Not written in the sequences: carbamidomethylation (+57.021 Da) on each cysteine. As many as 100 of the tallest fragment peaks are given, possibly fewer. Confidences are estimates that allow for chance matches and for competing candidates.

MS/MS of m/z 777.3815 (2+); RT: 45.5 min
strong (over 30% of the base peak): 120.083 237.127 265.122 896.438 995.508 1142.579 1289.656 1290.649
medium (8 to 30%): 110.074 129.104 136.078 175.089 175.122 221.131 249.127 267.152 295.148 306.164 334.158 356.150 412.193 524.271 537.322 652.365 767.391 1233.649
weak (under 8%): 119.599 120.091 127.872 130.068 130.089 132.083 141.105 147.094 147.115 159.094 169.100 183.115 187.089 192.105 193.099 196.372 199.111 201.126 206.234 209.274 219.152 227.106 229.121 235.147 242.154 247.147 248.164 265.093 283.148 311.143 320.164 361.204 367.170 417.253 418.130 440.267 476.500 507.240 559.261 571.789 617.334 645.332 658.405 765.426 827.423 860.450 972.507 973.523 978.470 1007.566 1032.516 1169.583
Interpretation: TYFFVEDKYWR [confident, 99%]
Mods: none
Elemental formula: C77H100N16O19
Calculated mass: 1552.7351 Da
Bonds covered: 9 of 10
Protein match: Stromelysin-1 (MMP3, P08254)
Protein positions: 400-410
Taxon: Homo sapiens
Observed mass: 1552.748 Da
Matched peaks:
mz,ion
237.127,a2
265.122,b2
896.438,y6
120.083,immonium F
995.508,y7
1142.579,y8
1290.649,y9 iso1
1289.656,y9
652.365,y4
412.193,b3
136.078,immonium Y
767.391,y5
267.152,int. FF-CO
175.122,y1
295.148,int. FF
524.271,y3
159.094,immonium W
361.204,y2
201.126,int. VE-CO
283.148,int. YF-CO
219.152,int. FV-CO
645.332,y9 2+
229.121,int. VE
247.147,int. FV
559.261,b4
311.143,int. YF
507.240,y3-NH3
571.789,y8 2+

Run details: Origin (species): Homo sapiens. The sample was digested using trypsin. Fragmentation was done with HCD.